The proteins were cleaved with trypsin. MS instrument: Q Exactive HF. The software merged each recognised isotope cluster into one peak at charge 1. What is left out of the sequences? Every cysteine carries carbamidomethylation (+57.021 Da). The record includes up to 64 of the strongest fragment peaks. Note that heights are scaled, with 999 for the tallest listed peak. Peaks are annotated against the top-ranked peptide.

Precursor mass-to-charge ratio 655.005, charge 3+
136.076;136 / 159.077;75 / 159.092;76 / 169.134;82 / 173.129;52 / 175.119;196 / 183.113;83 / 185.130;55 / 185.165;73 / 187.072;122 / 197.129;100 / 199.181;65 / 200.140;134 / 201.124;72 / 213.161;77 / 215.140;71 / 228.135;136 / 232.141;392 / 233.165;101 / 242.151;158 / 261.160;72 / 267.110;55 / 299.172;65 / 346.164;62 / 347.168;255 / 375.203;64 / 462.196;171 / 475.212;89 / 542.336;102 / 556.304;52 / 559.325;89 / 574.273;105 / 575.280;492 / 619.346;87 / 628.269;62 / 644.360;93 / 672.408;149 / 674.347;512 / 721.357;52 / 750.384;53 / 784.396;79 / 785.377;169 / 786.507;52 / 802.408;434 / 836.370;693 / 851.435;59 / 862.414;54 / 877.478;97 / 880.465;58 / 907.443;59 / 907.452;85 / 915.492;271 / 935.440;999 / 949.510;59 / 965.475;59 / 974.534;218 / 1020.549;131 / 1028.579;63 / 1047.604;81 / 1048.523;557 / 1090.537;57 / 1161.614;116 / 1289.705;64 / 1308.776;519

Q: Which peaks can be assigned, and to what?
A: y1 at 175.119; int(VL-CO) at 185.165; int(QV-CO) at 200.140; int(VL) at 213.161; int(QV) at 228.135; y2 at 232.141; int(LQ) at 242.151; int(HE) at 267.110; b3 at 346.164; y3 at 347.168; y4 at 462.196; b5 at 574.273; y5 at 575.280; y6 at 674.347; y7-H2O at 784.396; y7-NH3 at 785.377; y7 at 802.408; b7 at 836.370; a8 at 907.443; y8 at 915.492; b8 at 935.440; y9 at 1028.579; b9 at 1048.523; b10 at 1161.614

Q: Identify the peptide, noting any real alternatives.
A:
- AHHEVFDVLLQVLDDGR, 99%